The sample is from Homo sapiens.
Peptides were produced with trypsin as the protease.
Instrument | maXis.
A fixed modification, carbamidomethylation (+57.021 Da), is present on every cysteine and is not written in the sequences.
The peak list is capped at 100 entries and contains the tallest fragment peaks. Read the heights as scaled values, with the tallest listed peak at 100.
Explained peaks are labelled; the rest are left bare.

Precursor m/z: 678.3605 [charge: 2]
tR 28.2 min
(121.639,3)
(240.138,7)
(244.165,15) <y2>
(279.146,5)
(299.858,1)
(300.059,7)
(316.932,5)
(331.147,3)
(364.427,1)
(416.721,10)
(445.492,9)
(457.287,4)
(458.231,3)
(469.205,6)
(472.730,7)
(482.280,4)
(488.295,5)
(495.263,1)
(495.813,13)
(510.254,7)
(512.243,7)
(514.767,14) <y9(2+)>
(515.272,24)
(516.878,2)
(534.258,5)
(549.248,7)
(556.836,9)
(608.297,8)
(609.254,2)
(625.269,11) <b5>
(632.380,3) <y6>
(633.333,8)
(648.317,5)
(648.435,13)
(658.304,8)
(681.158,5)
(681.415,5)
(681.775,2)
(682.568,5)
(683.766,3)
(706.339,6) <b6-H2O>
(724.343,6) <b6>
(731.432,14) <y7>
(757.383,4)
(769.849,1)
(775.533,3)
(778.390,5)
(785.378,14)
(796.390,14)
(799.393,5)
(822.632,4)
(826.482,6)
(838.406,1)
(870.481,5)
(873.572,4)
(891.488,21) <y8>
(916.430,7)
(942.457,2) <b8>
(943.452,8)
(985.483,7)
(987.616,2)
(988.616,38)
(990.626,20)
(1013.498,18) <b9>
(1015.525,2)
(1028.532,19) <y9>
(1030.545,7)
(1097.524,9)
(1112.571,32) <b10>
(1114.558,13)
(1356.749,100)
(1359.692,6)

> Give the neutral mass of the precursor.
1354.706 Da, the result of (m/z minus 1.00728) times 2.

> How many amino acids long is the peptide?
12 residues long.

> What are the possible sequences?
{"DVLHCVAFAVPK": 0.99}

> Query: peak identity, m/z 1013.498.
The peak at m/z 1013.498 is b9: the first 9 residues (DVLHCVAFA), charge 1+.

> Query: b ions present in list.
b5, b6, b8, b9 and b10.

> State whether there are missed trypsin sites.
No.

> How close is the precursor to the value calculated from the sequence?
Computed m/z 678.3606, giving -0.2 ppm error.